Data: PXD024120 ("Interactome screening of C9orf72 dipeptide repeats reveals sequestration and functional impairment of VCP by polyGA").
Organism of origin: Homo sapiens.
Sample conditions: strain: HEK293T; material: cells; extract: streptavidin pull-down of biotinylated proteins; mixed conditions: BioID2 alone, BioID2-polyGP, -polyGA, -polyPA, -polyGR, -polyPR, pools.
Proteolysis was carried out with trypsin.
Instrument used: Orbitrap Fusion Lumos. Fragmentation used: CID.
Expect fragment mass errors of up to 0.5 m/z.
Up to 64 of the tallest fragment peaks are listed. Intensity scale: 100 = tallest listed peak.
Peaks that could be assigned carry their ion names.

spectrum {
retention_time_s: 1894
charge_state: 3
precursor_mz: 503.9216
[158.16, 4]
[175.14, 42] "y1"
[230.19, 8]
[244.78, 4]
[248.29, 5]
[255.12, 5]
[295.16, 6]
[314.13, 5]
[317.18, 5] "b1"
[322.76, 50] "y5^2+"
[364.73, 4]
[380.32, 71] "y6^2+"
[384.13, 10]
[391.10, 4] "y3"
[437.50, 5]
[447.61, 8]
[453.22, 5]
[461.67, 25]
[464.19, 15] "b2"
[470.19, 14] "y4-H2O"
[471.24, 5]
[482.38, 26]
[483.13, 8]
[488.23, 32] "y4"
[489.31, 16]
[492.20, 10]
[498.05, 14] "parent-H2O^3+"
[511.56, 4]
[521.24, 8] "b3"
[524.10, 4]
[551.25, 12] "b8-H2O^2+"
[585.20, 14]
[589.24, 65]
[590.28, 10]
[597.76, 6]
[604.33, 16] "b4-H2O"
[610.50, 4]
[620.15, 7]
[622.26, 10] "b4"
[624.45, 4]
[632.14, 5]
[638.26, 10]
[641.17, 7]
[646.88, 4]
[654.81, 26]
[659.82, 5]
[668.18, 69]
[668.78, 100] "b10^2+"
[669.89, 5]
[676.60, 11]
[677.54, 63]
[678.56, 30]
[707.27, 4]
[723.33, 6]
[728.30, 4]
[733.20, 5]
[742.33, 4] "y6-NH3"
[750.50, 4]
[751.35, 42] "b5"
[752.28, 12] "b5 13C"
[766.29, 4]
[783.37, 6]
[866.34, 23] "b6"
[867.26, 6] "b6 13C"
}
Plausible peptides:
* [TMT6plex]-SFGTEDRPTDR, almost certain
Theoretical neutral mass: 1508.7422 Da
Explained intensity: 47%
Bond coverage: 9 of 10